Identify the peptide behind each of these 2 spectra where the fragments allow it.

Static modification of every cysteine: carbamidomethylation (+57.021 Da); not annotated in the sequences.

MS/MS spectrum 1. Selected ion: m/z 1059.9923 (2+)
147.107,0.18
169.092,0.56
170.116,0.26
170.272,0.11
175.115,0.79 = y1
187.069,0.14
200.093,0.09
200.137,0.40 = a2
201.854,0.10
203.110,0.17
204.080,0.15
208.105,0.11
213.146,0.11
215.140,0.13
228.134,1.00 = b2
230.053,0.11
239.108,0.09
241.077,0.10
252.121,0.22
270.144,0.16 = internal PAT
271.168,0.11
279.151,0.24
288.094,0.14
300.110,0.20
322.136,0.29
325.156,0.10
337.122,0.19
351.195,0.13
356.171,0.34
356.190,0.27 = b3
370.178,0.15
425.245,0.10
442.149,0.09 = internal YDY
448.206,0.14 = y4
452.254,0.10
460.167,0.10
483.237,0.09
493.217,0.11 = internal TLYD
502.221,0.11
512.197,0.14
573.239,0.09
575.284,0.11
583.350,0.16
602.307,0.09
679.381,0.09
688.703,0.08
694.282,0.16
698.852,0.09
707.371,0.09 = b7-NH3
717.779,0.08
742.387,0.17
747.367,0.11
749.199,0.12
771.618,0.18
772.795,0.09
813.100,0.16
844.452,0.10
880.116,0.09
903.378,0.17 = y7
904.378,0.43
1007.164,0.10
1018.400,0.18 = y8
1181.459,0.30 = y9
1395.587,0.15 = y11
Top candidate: NLQPATVTLYDYYETGDR (confidence 90%)
Error: -9.7 ppm; Share of listed intensity explained: 34%; Stretches of unproven order: N1-L2, P4-V7, T8-L9, Y12-E14, T15-D17

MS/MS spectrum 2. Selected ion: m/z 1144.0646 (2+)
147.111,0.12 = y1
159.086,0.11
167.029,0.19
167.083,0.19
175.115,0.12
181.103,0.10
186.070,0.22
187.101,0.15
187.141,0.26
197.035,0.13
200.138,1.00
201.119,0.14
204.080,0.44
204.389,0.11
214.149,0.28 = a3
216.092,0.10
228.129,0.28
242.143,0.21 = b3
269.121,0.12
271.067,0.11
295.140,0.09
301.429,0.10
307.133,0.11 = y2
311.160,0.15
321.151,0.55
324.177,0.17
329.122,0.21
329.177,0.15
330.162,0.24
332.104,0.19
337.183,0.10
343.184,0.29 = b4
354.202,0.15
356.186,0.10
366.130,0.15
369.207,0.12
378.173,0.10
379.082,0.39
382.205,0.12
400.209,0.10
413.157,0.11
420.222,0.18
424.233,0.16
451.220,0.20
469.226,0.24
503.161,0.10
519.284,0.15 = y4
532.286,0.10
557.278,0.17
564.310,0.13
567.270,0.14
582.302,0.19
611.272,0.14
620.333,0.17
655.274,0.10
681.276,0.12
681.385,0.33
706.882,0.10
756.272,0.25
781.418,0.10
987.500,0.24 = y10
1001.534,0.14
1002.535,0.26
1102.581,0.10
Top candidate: AAVTLDESGGGLQTPGGGLSLVCK (confidence 60%)

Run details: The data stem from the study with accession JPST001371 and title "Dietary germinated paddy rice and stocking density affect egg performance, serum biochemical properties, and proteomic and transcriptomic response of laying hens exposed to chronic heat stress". Species: Gallus gallus. Laying hens under chronic cyclic heat stress were raised at low or high stocking density and fed diets with 0, 74 or 148 g/kg germinated paddy rice in a 2 × 3 factorial design. Serum was sampled at 0, 7 and 14 weeks and analysed by shotgun proteomics to find proteins responding to density and diet. Serum proteins reduced with DTT, alkylated with iodoacetamide, trypsin-digested; nanoLC on C18 (30 min gradient) coupled to Bruker impact II Q-TOF, positive-mode CID MS/MS; each sample injected in triplicate. Protein digestion was performed with trypsin.